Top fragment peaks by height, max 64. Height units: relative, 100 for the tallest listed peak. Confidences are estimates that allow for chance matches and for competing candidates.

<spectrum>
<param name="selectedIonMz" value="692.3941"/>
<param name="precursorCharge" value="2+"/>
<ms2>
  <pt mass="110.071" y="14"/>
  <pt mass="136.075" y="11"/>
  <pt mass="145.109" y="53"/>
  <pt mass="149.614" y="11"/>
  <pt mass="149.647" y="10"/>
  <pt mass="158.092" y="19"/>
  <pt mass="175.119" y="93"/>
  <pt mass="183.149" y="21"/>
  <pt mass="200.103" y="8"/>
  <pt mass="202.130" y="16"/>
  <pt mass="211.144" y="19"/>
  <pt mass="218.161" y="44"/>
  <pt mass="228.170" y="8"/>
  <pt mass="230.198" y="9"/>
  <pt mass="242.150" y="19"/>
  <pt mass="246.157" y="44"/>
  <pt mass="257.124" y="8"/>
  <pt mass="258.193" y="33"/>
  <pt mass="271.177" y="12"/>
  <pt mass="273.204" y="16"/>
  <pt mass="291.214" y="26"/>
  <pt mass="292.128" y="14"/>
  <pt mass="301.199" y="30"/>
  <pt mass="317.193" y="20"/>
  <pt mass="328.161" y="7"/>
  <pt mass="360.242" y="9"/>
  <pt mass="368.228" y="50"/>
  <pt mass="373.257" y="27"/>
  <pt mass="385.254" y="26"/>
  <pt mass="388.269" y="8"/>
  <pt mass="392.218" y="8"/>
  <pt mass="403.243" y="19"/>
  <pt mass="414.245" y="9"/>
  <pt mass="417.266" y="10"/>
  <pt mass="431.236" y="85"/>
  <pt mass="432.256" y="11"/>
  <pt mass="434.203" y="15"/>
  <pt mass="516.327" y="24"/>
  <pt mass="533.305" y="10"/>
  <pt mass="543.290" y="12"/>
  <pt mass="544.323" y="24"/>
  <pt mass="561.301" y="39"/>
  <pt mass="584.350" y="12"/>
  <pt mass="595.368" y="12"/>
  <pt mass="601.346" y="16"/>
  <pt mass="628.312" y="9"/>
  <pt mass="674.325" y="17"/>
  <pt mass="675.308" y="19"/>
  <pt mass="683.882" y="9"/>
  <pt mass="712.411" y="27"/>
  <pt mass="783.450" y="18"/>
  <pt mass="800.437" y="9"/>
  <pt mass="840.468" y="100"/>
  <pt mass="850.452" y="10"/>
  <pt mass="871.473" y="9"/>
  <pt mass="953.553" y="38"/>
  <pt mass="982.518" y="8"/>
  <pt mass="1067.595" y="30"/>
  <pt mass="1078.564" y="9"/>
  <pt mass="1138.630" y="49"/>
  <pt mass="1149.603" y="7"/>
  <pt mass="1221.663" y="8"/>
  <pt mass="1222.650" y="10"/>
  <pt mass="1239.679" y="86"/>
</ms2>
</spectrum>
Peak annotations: y1 175.12 | y3 385.25 | y5 584.35 | y7 712.41 | y8 783.45 | y9 840.47 | y10 953.55 | y11 1067.60 | y12 1138.63 | b1 246.16 | b2 317.19 | b3 431.24 | b4 544.32 | b5 601.35 | b8 800.44 | b9 871.47 | y1-NH3 158.09 | y2-NH3 271.18 | y3-NH3 368.23 | y12-NH3++ 561.30 | b10-NH3 982.52 | b11-H2O 1078.56 | a1 218.16 | a3 403.24 | a4 516.33 | precursor-NH3++ 683.88 | internal PL-CO 183.15 | internal AQ 200.10 | internal PL 211.14 | internal LGA 242.15 | internal GAGA 257.12 | internal GAAQ 328.16 | intact tag 145.11
Top candidate: (+144.10)-TANLGAGAAQPLR
Probability correct: 99%
Other possibilities: none close
Formula: C56[13C]3H102N19[15N]O18; Calculated mass: 1382.7752 Da; Intensity explained: 66%; Backbone bonds with an ion: 10 of 12; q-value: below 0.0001; Protein match: Apolipoprotein E (Apoe, P08226); Location: 202-214; Species: Mus musculus; Residues the ladder does not order: G7-A8, P11-L12

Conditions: Taxonomy: Mus musculus. The peptides come from proteins digested with trypsin. Run on Q Exactive.